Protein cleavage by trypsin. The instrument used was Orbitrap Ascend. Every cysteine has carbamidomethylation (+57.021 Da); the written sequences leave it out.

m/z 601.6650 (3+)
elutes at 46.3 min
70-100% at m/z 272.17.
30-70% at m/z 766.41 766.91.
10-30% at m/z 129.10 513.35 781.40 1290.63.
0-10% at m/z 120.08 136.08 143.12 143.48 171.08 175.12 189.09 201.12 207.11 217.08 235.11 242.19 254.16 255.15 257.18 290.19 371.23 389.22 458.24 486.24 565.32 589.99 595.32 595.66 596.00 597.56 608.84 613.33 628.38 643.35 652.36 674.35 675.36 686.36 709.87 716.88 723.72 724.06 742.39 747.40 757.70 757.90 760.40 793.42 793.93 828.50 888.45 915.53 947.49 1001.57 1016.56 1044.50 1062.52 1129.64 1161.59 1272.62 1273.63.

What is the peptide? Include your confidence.
- LKEVDRIFQSSIDPR (0.99)

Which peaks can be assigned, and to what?
120.08 F immonium
175.12 y1
201.12 internal SI
242.19 b2
254.16 y2-18
255.15 y2-17
272.17 y2
371.23 b3
389.22 internal IFQ
565.32 b9^2
595.66 p-18^3
596.00 p-18^3+i
608.84 b10^2
643.35 b11-18^2
652.36 b11^2
674.35 y6
716.88 y12^2
757.90 b13-17^2
766.41 b13^2
766.91 b13^2+i
781.40 y13^2
1001.57 b8
1129.64 b9

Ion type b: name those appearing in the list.
b2, b3, b8, b9, b10, b11 and b13.

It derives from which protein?
Mitotic chromosome and X-chromosome-associated protein mix-1 (mix-1, Q09591), residues 193 to 207.

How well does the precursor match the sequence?
The theoretical m/z is 601.6635, which gives an error of +2.5 ppm.